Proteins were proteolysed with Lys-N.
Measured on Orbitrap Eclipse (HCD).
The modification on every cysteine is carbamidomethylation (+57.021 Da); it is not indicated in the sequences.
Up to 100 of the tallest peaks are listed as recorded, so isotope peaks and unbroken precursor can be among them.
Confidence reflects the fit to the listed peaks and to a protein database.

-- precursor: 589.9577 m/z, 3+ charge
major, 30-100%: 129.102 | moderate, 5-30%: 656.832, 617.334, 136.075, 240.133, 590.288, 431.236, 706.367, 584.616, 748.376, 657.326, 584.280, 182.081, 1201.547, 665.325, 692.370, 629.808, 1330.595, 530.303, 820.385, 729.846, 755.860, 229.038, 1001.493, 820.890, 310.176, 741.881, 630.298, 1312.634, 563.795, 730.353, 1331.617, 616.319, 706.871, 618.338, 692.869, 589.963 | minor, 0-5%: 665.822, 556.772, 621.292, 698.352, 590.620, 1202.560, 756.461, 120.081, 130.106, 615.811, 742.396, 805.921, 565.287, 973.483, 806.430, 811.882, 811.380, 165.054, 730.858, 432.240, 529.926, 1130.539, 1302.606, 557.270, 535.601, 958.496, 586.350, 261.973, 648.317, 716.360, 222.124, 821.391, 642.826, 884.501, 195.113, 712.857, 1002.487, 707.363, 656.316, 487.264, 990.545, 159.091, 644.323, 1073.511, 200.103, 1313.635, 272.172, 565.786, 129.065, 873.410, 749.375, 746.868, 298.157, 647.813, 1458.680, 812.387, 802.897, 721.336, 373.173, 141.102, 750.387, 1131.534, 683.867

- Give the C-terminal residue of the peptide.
  Tyrosine, Y.

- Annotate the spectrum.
  immonium Y = 136.08, y(1) = 182.08, b(2)-H2O = 240.13, y(2) = 310.18, b(3) = 373.17, b(9)-NH3++ = 556.77, b(9)-NH3++ 13C = 557.27, b(9)++ = 565.29, b(9)++ 13C = 565.79, precursor-NH3+++ = 584.28, precursor-NH3+++ 13C = 584.62, y(5)-H2O = 621.29, b(10)++ = 629.81, b(11)-H2O++ = 656.32, b(11)++ = 665.33, b(11)++ 13C = 665.82, y(11)++ = 698.35, b(12)-NH3++ = 721.34, b(12)++ = 729.85, b(12)++ 13C = 730.35, b(12)++ 13C2 = 730.86, y(12)-H2O++ = 746.87, y(12)++ = 755.86, y(13)-H2O++ = 811.38, y(13)-H2O++ 13C = 811.88, y(13)-H2O++ 13C2 = 812.39, y(13)++ = 820.39, y(13)++ 13C = 820.89, y(13)++ 13C2 = 821.39, b(8) = 1001.49, b(11)-NH3 = 1312.63, b(11)-NH3 13C = 1313.64, b(12) = 1458.68

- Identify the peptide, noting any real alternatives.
  KEDIERMVQEAEKY
Probability: 99%
Lower-ranked matches: none close

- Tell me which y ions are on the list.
  y1, y2, y11, y12 and y13.

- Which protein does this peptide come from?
  Heat shock cognate 71 kDa protein (HSPA8, P11142), residues 512 to 525.

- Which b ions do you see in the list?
  b3, b8, b9, b10, b11 and b12.

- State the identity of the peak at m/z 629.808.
  The signal at m/z 629.808 is annotated b(10)++: the first 10 residues (KEDIERMVQE), charge 2+.